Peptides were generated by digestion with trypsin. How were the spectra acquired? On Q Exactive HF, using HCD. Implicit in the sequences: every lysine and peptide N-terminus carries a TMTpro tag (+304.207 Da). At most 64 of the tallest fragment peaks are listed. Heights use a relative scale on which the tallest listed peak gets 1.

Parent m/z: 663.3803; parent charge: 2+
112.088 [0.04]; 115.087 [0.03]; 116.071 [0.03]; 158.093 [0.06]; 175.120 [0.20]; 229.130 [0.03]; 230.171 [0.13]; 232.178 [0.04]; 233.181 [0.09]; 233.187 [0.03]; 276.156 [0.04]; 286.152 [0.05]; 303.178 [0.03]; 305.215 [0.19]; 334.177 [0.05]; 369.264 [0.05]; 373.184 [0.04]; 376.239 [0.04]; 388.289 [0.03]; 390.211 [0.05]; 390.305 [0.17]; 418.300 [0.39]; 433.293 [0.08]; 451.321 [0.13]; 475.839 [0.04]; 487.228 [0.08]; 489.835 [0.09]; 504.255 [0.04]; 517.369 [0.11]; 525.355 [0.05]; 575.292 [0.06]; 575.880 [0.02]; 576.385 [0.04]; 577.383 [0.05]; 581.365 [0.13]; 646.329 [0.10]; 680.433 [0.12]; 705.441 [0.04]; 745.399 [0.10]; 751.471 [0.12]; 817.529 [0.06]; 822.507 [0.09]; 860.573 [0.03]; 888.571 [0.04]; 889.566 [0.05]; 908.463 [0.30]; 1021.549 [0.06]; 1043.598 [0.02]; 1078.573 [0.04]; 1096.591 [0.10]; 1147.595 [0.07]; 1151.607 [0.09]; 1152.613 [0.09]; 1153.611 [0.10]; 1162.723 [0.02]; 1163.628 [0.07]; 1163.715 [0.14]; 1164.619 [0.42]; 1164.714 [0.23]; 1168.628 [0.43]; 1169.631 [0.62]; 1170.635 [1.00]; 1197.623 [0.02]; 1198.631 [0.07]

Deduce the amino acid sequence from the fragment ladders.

A precursor at m/z 663.3803 with charge 2+ means a neutral mass of 1324.746 Da.

Reading from the C-terminal end, the y series starts at water plus a proton (19.018):
y1 175.120: +156.102 = R
y ion 303.178: +128.058 = possibly Q, or A + G
y ion 390.211: +87.033 = S
y ion 504.255: +114.044 = N
y ion 575.292: +71.037 = A
y ion 646.329: +71.037 = A
y ion 745.399: +99.070 = V
y ion 908.463: +163.064 = Y
Remaining mass between the last y ion and MH+: 417.29 = L/I with the terminal +304.21

From a start of one proton (1.007), the b ions read from the N-terminal end:
b1 418.300: +417.293 = L/I with the terminal +304.21
b2 581.365: +163.065 = Y
b3 680.433: +99.068 = V
b4 751.471: +71.038 = A
b5 822.507: +71.036 = A

From these steps alone: LYVAANS[128.058 Da]R. L = Leu or Ile.

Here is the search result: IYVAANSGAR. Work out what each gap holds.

128.058 Da is GA, whose residues add up to 128.059.
Its calculated mass is 1324.742 Da, and the precursor gives 1324.746.

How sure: 99%
Marked peaks:
175.120: y1
303.178: y3
390.211: y4
504.255: y5
575.292: y6
646.329: y7
745.399: y8
908.463: y9
418.300: b1
581.365: b2
680.433: b3
751.471: b4
822.507: b5
158.093: y1-17
229.130: y2-17
286.152: y3-17
373.184: y4-17
487.228: y5-17
390.305: a1
334.177: internal YVA
112.088: R-17 immonium
305.215: intact tag